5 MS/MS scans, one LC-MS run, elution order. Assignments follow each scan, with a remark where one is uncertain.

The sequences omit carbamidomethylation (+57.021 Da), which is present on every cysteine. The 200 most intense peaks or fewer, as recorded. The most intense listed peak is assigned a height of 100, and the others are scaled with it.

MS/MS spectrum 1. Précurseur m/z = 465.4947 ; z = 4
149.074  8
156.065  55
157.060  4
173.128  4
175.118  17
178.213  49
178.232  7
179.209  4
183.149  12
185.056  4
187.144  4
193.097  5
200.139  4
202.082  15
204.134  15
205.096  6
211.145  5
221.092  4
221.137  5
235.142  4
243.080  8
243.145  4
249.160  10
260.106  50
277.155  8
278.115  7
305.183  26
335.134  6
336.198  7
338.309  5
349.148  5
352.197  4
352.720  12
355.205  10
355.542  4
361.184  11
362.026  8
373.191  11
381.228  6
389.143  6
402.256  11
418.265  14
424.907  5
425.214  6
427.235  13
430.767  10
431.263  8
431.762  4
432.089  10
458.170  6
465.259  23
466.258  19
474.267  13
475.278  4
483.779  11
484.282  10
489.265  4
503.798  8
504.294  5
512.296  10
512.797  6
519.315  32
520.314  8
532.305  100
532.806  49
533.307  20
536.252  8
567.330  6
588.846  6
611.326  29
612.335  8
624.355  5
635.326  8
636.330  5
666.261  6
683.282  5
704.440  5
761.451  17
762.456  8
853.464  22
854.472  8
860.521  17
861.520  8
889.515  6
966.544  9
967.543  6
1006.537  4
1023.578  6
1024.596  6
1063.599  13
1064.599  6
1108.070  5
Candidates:
1. SNFGYNIPLK(gg)HLADR | 0.99
Peak identities:
175.118  y1
185.056  b2-NH3
202.082  b2
335.134  int(GYN)
349.148  b3
355.205  y8+++
355.542  y8+++ M+1
361.184  y3
389.143  b4-NH3
427.235  y6++
474.267  y4
483.779  y7++
484.282  y7++ M+1
532.305  y8++
532.806  y8++ M+1
533.307  y8++ M+2
588.846  y9++
611.326  y5
612.335  y5 M+1
683.282  b6
853.464  y6
854.472  y6 M+1
966.544  y7
967.543  y7 M+1
1063.599  y8
1064.599  y8 M+1

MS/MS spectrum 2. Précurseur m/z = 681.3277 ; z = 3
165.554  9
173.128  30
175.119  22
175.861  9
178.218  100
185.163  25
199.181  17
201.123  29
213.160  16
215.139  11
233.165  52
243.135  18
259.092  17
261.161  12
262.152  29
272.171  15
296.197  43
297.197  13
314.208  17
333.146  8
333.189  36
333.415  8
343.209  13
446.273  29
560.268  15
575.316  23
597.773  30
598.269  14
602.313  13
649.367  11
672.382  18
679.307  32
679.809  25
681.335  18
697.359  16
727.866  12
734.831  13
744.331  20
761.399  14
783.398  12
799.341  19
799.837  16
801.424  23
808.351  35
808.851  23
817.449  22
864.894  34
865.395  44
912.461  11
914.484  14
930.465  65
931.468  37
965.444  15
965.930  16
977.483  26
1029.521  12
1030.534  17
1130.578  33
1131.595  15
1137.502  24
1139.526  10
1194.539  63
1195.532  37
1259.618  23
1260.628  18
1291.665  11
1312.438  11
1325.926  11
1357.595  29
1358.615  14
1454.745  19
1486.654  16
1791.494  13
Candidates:
1. LSLLEEYGCCK(gg)ELASR | 0.99
Peak identities:
173.128  a2
175.119  y1
201.123  b2
215.139  int(LE-CO)
243.135  int(LE)
259.092  int(EE)
262.152  y2
296.197  b3-H2O
297.197  b3-H2O M+1
314.208  b3
333.189  y3
446.273  y4
575.316  y5
597.773  y9++
679.307  y10++
679.809  y10++ M+1
734.831  y11-H2O++
799.341  y12-H2O++
799.837  y12-H2O++ M+1
808.351  y12++
808.851  y12++ M+1
817.449  y6
864.894  y13++
865.395  y13++ M+1
977.483  y7
1137.502  y8
1194.539  y9
1195.532  y9 M+1
1357.595  y10
1486.654  y11

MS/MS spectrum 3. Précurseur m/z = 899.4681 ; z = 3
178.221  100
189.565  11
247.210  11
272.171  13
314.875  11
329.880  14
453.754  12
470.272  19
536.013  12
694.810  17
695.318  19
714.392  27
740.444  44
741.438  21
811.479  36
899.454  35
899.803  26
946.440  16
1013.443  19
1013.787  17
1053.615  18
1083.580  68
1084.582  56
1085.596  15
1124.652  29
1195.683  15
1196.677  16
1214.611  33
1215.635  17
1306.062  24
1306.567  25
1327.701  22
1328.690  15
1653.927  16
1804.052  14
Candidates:
1. FQEYHIQQNEALAAK(gg)AGLLGQPR | 0.90
Peak identities:
272.171  y2
694.810  b11++
740.444  y7
811.479  y8
946.440  b7
1053.615  y9
1124.652  y10
1195.683  y11
1196.677  y11 M+1

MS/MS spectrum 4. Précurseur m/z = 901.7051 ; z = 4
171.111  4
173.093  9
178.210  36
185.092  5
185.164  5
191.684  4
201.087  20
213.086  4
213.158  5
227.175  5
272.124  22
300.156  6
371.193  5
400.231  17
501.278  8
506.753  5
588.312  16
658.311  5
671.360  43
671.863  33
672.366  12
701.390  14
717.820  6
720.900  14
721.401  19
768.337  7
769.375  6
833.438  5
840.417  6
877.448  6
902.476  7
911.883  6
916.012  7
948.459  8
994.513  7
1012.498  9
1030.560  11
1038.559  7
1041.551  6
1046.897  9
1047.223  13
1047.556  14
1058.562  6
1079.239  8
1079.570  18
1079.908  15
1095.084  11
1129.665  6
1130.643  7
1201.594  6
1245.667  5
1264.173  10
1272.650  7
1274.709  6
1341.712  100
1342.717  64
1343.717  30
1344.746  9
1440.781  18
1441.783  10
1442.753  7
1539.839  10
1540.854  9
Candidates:
1. AEAVESAQAGDKCDFTGTLIVVPDVSK(gg)LSTPGAR | 0.90
Peak identities:
171.111  int(AV)
173.093  a2
185.092  int(PD-CO)
185.164  int(IV-CO)
201.087  b2
213.086  int(PD)
213.158  int(IV)
227.175  int(LI)
272.124  b3
300.156  int(EAV)
371.193  b4
400.231  y4
501.278  y5
588.312  y6
658.311  b7
671.360  y12++
671.863  y12++ M+1
672.366  y12++ M+2
701.390  y7
720.900  y13++
721.401  y13++ M+1
1030.560  y9
1341.712  y12
1342.717  y12 M+1
1343.717  y12 M+2
1440.781  y13
1441.783  y13 M+1
1539.839  y14
1540.854  y14 M+1

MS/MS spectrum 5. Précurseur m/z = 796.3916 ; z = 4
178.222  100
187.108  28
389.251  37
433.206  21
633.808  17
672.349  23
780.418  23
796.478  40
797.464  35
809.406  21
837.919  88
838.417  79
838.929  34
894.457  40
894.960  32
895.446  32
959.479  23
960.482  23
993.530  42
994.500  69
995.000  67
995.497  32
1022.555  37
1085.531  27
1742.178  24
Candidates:
1. DVQNTFYDIVAELGAMEHAQAVDYIK(gg)K | 0.40
2. DVQNTFYDIVAELGAMEHAQAVDYIKK(gg) | 0.20
3. something unlisted | 0.40
Peak identities (best match):
187.108  a2
389.251  y2
780.418  y5
809.406  y13++
837.919  y14++
838.417  y14++ M+1
894.457  y15++
894.960  y15++ M+1
994.500  y17++
995.000  y17++ M+1
995.497  y17++ M+2

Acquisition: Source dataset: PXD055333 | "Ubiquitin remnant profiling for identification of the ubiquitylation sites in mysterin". organism=Homo sapiens. Sample conditions: strain: HEK293T; material: cells; genotype: mysterin RING finger mutant (H4014N) overexpression; extract: K-ε-GG ubiquitin remnant peptide enrichment. Peptides were produced with trypsin as the protease. Instrument: Orbitrap Fusion Lumos; fragmentation: HCD.